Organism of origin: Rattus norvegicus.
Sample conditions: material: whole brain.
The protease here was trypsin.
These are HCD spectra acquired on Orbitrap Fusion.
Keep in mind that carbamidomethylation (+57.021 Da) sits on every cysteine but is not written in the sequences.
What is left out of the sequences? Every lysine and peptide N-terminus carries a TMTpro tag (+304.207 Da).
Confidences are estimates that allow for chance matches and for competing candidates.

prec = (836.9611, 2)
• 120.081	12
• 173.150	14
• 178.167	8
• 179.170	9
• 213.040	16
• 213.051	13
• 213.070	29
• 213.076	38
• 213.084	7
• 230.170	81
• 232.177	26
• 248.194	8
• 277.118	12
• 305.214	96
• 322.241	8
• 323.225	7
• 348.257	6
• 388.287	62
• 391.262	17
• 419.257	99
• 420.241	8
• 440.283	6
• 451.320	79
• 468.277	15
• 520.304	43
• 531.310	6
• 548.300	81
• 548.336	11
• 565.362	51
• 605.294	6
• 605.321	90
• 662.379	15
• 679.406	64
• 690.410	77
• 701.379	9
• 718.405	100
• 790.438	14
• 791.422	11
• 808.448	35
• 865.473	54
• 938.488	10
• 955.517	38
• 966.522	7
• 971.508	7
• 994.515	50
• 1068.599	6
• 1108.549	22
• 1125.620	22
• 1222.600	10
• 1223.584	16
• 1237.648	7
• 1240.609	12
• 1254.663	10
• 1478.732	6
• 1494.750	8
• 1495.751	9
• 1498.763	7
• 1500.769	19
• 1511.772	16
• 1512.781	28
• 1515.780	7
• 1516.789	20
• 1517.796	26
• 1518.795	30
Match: NEGLFENNK
Conf.: 99%
Chemical formula: C61[13C]14H119N15[15N]4O23; Mass error: -0.0 ppm; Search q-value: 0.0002; Protein match: MORN repeat-containing protein 4 (Morn4, Q5BJS9); Position in protein: 112-120; Taxon: Rattus norvegicus; Measured neutral mass: 1671.908 Da; Order not fixed by the main ion series: none
Assignments: 718.405 -> b4; 419.257 -> b1; 305.214 -> whole tag; 605.321 -> b3; 548.300 -> b2; 451.320 -> y1; 690.410 -> a4; 679.406 -> y3; 865.473 -> b5; 565.362 -> y2; 994.515 -> b6; 520.304 -> a2; 955.517 -> y5; 808.448 -> y4; 1125.620 -> y7; 1108.549 -> b7; 391.262 -> a1; 662.379 -> y3-17; 790.438 -> y4-18; 277.118 -> FE internal; 120.081 -> F immonium; 791.422 -> y4-17; 548.336 -> y2-17; 938.488 -> y5-17; 1254.663 -> y8; 1222.600 -> b8; 701.379 -> b4-17; 966.522 -> a6; 1237.648 -> y8-17; 1068.599 -> y6